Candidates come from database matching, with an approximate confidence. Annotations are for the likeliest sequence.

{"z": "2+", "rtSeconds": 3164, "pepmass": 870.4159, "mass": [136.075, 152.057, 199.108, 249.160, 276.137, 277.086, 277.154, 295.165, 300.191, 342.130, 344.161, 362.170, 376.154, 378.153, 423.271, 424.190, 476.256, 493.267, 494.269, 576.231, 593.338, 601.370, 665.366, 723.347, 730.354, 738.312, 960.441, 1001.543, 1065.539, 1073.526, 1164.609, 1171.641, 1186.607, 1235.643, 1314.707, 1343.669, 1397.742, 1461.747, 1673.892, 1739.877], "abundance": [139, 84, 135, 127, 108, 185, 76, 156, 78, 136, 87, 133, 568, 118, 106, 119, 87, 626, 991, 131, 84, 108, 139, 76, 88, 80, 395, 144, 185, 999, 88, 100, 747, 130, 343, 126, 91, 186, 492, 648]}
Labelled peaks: 723.347 = y6, 1065.539 = y9 +TQL, 1164.609 = y10 +V, 1235.643 = y11 +A, 342.130 = b3 +DPE, 576.231 = b5 +YA, 1001.543 = y9-64, 1171.641 = y11-64, 136.075 = immonium Y
Candidate sequences:
1. DPEYAVTQLAQTTM(+15.99)R 90%
Molecular formula: C73H118N20O27S
Calculated mass: 1738.8196 Da
Precursor mass error: -1.4 ppm
Share of listed intensity explained: 12%
Taxon: Homo sapiens

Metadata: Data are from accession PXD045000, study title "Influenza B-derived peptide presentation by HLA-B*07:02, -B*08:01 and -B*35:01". Organism(s): Homo sapiens. Undigested sample; no protease applied. Spectra from Q Exactive.